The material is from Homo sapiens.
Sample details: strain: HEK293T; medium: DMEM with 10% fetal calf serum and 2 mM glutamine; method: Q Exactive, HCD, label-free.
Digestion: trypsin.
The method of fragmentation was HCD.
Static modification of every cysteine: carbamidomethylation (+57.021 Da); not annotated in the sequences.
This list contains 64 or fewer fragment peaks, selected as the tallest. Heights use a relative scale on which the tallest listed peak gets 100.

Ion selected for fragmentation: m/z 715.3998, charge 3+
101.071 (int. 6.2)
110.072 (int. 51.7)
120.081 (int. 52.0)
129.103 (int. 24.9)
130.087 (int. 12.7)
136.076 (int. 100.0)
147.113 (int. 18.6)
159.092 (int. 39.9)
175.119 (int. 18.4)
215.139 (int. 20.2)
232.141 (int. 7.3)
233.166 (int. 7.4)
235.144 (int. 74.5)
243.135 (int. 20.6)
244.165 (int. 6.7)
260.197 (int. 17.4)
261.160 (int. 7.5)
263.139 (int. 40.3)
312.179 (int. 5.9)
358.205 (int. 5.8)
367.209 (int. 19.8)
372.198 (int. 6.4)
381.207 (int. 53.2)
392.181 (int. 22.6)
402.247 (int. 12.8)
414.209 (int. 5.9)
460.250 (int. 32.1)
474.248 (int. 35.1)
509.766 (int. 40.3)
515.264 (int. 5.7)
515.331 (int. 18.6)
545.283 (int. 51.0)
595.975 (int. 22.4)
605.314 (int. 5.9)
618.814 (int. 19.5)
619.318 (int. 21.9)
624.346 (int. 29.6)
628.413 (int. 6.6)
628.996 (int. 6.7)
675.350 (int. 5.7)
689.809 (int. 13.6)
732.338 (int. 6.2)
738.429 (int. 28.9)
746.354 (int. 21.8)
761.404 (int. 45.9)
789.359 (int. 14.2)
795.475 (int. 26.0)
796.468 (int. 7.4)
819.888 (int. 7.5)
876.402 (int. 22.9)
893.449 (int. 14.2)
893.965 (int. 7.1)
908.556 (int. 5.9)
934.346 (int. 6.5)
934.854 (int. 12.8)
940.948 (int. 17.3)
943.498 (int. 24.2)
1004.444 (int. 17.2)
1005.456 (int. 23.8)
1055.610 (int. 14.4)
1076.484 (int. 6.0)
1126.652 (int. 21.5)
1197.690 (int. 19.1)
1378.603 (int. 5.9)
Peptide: ERQPLHWAAFLGHLEVLK 0.99
PTMs: none; Elemental formula: C101H154N28O24; Precursor mass error: +4.0 ppm; Share of listed intensity explained: 51%; Cleavages seen: 11 of 17; Organism: Homo sapiens; Observed mass: 2143.178 Da
Peaks accounted for: 101.071 imm. Q, 110.072 imm. H, 120.081 imm. F, 129.103 y_1-H2O, 130.087 y_1-NH3, 147.113 y_1, 159.092 imm. W, 215.139 int. LE-CO, 233.166 int. FL-CO, 243.135 int. LE, 260.197 y_2, 261.160 int. FL, 372.198 b_6-H2O^2, 381.207 b_6^2, 414.209 b_3, 474.248 b_7^2, 509.766 b_8^2, 545.283 b_9^2, 618.814 b_10^2, 619.318 b_10^2 13C, 624.346 b_5, 675.350 b_11^2, 761.404 b_6, 795.475 y_7, 893.449 b_15^2, 908.556 y_8, 1055.610 y_9, 1126.652 y_10, 1197.690 y_11